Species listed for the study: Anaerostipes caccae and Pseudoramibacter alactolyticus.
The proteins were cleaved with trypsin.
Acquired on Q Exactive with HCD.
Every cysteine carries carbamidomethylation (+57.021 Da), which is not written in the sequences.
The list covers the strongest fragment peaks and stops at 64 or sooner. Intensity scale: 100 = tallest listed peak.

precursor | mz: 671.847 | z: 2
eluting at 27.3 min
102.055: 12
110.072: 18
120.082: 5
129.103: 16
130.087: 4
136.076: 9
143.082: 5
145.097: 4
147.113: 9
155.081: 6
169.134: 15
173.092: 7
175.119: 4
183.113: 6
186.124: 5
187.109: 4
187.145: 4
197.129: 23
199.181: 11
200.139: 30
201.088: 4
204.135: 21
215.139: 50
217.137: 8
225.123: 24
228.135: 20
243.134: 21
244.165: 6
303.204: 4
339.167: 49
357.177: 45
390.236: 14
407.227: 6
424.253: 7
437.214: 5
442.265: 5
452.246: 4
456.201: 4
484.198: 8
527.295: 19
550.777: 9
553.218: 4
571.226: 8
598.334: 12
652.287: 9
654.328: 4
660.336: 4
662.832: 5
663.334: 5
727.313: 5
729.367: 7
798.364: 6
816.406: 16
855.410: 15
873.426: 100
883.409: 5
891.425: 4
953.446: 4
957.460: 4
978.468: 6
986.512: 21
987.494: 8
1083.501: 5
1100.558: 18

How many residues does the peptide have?
Peptide length = 13 residues.

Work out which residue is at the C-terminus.
Lysine [K].

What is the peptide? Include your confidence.
ELNIGSMAHSVGK
Confidence: 0.99
Alternatives: none found

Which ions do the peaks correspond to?
y_1	147.11
y_2	204.14
y_3	303.20
y_4	390.24
y_5	527.30
y_6	598.33
y_7	729.37
y_9	873.43
y_9++	437.21
y_10	986.51
y_11	1100.56
y_11++	550.78
b_2	243.13
b_3	357.18
b_9	953.45
y_1-H2O	129.10
y_1-NH3	130.09
y_2-H2O	186.12
y_2-NH3	187.11
y_9-H2O	855.41
b_2-H2O	225.12
b_3-H2O	339.17
b_4-H2O	452.25
a_1	102.06
a_2	215.14
p-H2O++	662.83
p-NH3++	663.33
LN-CO internal	200.14
LN internal	228.14
immonium H	110.07

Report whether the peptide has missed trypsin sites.
None were missed.

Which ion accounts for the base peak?
m/z 873.426, ion y_9, the last 9 residues (GSMAHSVGK), charge 1+.

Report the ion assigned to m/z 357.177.
The m/z 357.177 peak is b_3, meaning the first 3 residues (ELN), charge 1+.

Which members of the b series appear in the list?
b2, b3 and b9.